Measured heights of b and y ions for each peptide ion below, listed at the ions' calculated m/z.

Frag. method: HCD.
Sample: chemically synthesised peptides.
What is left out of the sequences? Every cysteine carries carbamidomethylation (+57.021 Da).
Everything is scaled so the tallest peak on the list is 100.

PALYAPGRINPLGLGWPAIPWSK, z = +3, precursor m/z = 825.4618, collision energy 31
147.113/6(y1)  169.097/58(b2)  234.145/12(y2)
282.181/46(b3)  399.729/13(y7++)  420.224/3(y3)
445.245/15(b4)  516.282/16(b5)  517.277/100(y4)
527.296/12(b10++)  575.822/8(b11++)  630.361/5(y5)
632.364/6(b12++)  660.875/14(b13++)  745.928/16(b15++)
798.451/47(y7)  838.967/4(b16++)  887.494/5(b17++)
923.012/4(b18++)  980.052/46(y18++)  984.530/7(y8)
1015.570/20(y19++)  1041.552/11(y9)  1053.584/10(b10)
1097.102/22(y20++)  1153.644/14(y21++)  1154.636/7(y10)
1189.163/6(y22++)  1211.657/11(y11)  1320.742/5(b13)
1490.848/3(b15)  1676.927/7(b16)

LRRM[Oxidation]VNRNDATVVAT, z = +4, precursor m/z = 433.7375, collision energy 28
120.066/55(y1)  191.103/14(y2)  213.650/1(b3++)
270.192/1(b2)  287.168/1(b4++)  314.852/1(b7+++)
352.866/1(b8+++)  391.209/19(b9+++)  414.888/3(b10+++)
448.570/36(b11+++)  471.774/1(b7++)  481.593/100(b12+++)
514.616/98(b13+++)  528.796/1(b8++)  538.295/35(b14+++)
586.309/2(b9++)  621.828/1(b10++)  672.352/4(b11++)
721.886/31(b12++)  771.420/8(b13++)

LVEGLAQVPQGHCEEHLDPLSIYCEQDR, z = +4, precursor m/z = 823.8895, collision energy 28
175.119/11(y1)  213.160/100(b2)  290.146/2(y2)
342.202/14(b3)  354.142/3(y5++)  399.224/14(b4)
418.204/6(y3)  435.674/10(y6++)  492.216/2(y7++)
512.308/7(b5)  535.732/1(y8++)  547.247/8(y4)
583.345/4(b6)  640.801/13(y10++)  671.655/1(b18+++)
695.351/1(b13++)  698.314/1(y11++)  707.278/22(y5)
711.404/3(b7)  754.856/1(y12++)  810.472/3(b8)
823.386/2(y13++)  828.362/15(y20+++)  861.385/5(y21+++)
870.341/23(y6)  887.907/1(y14++)  904.071/3(y22+++)
927.750/13(y23+++)  949.465/2(b17++)  952.428/1(y15++)
965.445/3(y24+++)  983.425/6(y7)  984.452/15(y25+++)
1006.978/5(b18++)  1027.466/26(y26+++)  1055.505/1(b19++)
1070.457/14(y8)  1100.973/2(y17++)  1129.484/3(y18++)
1155.563/2(b21++)  1183.541/2(y9)  1193.513/1(y19++)
1242.039/45(y20++)  1280.594/26(y10)  1291.574/5(y21++)
1355.603/1(y22++)  1391.121/1(y23++)  1395.621/7(y11)
1508.705/2(y12)

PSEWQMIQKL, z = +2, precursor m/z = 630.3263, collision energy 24
132.102/87(y1)  185.092/26(b2)  260.197/68(y2)
314.135/41(b3)  388.255/34(y3)  500.214/22(b4)
501.340/25(y4)  628.273/36(b5)  632.380/43(y5)
759.313/56(b6)  760.439/38(y6)  872.397/78(b7)
946.518/60(y7)  1000.456/100(b8)  1075.560/55(y8)
1162.593/55(y9)

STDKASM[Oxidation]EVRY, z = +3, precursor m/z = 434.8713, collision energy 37
182.081/6(y1)  189.087/39(b2)  304.114/2(b3)
338.182/40(y2)  357.168/2(y5++)  400.684/1(y6++)
432.209/2(b4)  437.251/100(y3)  500.250/20(y8++)
503.246/10(b5)  557.763/7(y9++)  566.293/71(y4)
590.278/8(b6)  608.287/3(y10++)  713.329/11(y5)
800.361/41(y6)  871.398/47(y7)  999.493/3(y8)

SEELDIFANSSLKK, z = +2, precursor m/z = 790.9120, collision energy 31
147.113/9(y1)  217.082/69(b2)  275.208/9(y2)
346.124/86(b3)  388.292/4(y3)  447.756/1(y8++)
459.209/14(b4)  475.324/7(y4)  504.298/4(y9++)
561.811/4(y10++)  562.356/7(y5)  574.235/41(b5)
618.353/13(y11++)  676.399/19(y6)  682.875/16(y12++)
687.320/10(b6)  747.436/44(y7)  834.388/3(b7)
894.504/100(y8)  905.425/1(b8)  1007.588/39(y9)
1122.615/71(y10)  1235.699/22(y11)  1364.742/13(y12)

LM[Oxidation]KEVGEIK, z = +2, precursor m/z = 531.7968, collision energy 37
147.113/71(y1)  260.197/70(y2)  261.127/12(b2)
389.222/6(b3)  401.737/16(y7++)  446.261/40(y4)
475.255/29(y8++)  518.264/9(b4)  545.329/51(y5)
617.333/3(b5)  674.372/69(y6)  802.467/100(y7)
949.502/6(y8)

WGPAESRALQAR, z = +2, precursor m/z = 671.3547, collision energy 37
175.119/100(y1)  244.108/15(b2)  246.156/13(y2)
341.161/12(b3)  374.215/16(y3)  401.238/83(y7++)
412.198/6(b4)  465.759/3(y8++)  487.299/14(y4)
549.804/45(y10++)  558.336/40(y5)  578.315/51(y11++)
801.469/7(y7)  855.411/6(b8)  968.495/6(b9)
1096.553/18(b10)  1098.601/6(y10)  1155.623/3(y11)
1167.591/16(b11)